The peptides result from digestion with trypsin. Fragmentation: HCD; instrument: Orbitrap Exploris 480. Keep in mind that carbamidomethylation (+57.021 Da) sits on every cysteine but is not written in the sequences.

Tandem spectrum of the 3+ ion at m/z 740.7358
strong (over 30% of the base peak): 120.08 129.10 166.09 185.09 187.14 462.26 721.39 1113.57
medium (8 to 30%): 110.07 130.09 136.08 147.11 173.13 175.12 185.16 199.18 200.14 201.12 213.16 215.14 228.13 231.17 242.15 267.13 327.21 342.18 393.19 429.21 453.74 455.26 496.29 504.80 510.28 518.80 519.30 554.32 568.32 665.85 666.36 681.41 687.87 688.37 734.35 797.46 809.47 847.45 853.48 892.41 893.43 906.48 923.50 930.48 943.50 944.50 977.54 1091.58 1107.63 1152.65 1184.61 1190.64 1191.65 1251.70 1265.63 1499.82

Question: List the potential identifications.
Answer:
1. RKPADLQNLAPGTHPPFITF (almost certain, 99%)

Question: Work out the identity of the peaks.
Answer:
1113.57  y10
721.39  y6
120.08  immonium F
462.26  b8²⁺
166.09  y1
187.14  int IT-CO
267.13  y2
215.14  int IT
453.74  b8-NH3²⁺
110.07  immonium H
568.32  b5
1107.63  b10
923.50  b8
1184.61  y11
519.30  b9²⁺ iso1
518.80  b9²⁺
977.54  b18²⁺
809.47  b7
510.28  b9-NH3²⁺
242.15  int LQ
200.14  int NL-CO
1499.82  b14
681.41  b6
342.18  int PPF
455.26  int PPFI
393.19  int PGTH
554.32  b10²⁺
228.13  int NL
906.48  b8-NH3

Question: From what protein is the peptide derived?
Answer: Chloride intracellular channel protein 4 (CLIC4, Q9XSA7), residues 61 to 80.

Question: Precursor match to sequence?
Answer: Theoretical m/z = 740.7357, thus error = +0.2 ppm.

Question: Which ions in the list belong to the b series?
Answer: b5, b6, b7, b8, b9, b10, b14 and b18.